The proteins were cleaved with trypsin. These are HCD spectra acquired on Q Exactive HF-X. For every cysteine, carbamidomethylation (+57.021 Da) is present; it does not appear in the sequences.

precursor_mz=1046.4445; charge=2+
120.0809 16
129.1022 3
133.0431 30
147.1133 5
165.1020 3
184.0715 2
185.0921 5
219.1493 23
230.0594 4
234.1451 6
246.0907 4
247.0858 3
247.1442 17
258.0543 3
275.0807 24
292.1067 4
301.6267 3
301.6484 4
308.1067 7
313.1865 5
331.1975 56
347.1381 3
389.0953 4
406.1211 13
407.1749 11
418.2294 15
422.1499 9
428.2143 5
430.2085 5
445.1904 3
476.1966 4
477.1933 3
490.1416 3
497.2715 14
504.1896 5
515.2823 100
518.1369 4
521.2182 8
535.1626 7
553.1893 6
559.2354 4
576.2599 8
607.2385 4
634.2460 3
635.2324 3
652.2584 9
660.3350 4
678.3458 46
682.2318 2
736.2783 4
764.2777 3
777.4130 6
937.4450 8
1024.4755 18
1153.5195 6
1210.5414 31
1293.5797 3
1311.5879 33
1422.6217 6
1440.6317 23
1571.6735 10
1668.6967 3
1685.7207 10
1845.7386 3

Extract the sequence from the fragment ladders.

The precursor ion at m/z 1046.4445 carries charge 2+, so its neutral mass is 2090.874 Da.

With water plus a proton (19.018) as the starting point, the y ladder from the C-terminus reads:
y1 147.1133: +128.0955 = K
y2 234.1451: +87.0318 = S
y3 331.1975: +97.0524 = P
y4 418.2294: +87.0319 = S
y5 515.2823: +97.0529 = P
y6 678.3458: +163.0635 = Y
y7 777.4130: +99.0672 = V
y8 937.4450: +160.0320 = C(+57.02)
y9 1024.4755: +87.0305 = S
y10 1153.5195: +129.0440 = E
y11 1210.5414: +57.0219 = G
y12 1311.5879: +101.0465 = T
y13 1440.6317: +129.0438 = E
y14 1571.6735: +131.0418 = M
y15 1685.7207: +114.0472 = N
y16 1845.7386: +160.0179 = C(+57.02)
Delta mass, final y ion to intact peptide (MH+): 246.14 = possibly F + V (order not shown)

The b ions, taken from the N-terminus, build up from a proton (1.007):
b2 247.1442: +246.1369 = possibly F + V (order not shown)
b3 407.1749: +160.0307 = C(+57.02)
b4 521.2182: +114.0433 = N
b5 652.2584: +131.0402 = M

Partial sequence: [gap 246.1369]CNMETGESCVYPSPSK.

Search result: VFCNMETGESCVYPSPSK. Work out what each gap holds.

VF weighs 246.137, for the gap of 246.1369.
Whole peptide: calculated 2090.875 Da, measured 2090.874.

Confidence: confident, 99%
Fragment ions: y1 at 147.11; y2 at 234.15; y3 at 331.20; y4 at 418.23; y5 at 515.28; y6 at 678.35; y7 at 777.41; y8 at 937.45; y9 at 1024.48; y10 at 1153.52; y11 at 1210.54; y12 at 1311.59; y13 at 1440.63; y14 at 1571.67; y15 at 1685.72; y16 at 1845.74; b2 at 247.14; b3 at 407.17; b4 at 521.22; b5 at 652.26; y1-18 at 129.10; y3-18 at 313.19; y5-18 at 497.27; y6-18 at 660.34; y12-18 at 1293.58; y13-18 at 1422.62; y15-17 at 1668.70; b4-17 at 504.19; b5-18 at 634.25; b5-17 at 635.23; b6-17 at 764.28; a2 at 219.15; internal-PS at 185.09; internal-NM at 246.09; internal-CN-28 at 247.09; internal-CN at 275.08; internal-FC at 308.11; internal-SCV at 347.14; internal-CNM at 406.12; internal-FCN at 422.15; internal-CNME at 535.16; internal-FCNM at 553.19; imm F at 120.08; imm C(cam) at 133.04